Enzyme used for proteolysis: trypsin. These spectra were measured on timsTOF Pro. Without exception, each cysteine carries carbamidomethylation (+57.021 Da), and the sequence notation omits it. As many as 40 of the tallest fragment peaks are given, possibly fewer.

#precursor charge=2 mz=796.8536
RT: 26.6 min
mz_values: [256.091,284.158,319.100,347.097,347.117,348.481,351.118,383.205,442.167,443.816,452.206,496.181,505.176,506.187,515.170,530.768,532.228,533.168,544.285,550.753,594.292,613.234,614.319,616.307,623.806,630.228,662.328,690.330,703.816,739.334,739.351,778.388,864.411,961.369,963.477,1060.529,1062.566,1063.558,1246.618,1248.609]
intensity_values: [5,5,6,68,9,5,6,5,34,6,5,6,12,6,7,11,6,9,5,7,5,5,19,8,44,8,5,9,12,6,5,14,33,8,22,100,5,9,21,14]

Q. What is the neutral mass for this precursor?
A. 1591.693 Da, i.e. (m/z − 1.00728) × 2.

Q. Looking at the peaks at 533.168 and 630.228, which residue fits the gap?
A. Subtraction gives 97.060, which matches the residue mass of proline (P) (97.053).

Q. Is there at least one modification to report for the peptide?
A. Modifications to report: none.

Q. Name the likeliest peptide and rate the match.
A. DACWPVSYAATHSK (almost certain)

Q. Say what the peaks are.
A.
m/z 1060.529: y10+
m/z 347.097: b3+
m/z 623.806: y11++
m/z 864.411: y8+
m/z 963.477: y9+
m/z 1246.618: y11+
m/z 614.319: y6+
m/z 703.816: y12++
m/z 530.768: y10++
m/z 533.168: b4+
m/z 630.228: b5+
m/z 961.369: b8-H2O+
m/z 515.170: b4-H2O+
m/z 739.334: y13++
m/z 319.100: a3+
m/z 383.205: internal WPV
m/z 284.158: internal PVS

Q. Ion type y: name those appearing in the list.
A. y6, y8, y9, y10, y11, y12 and y13.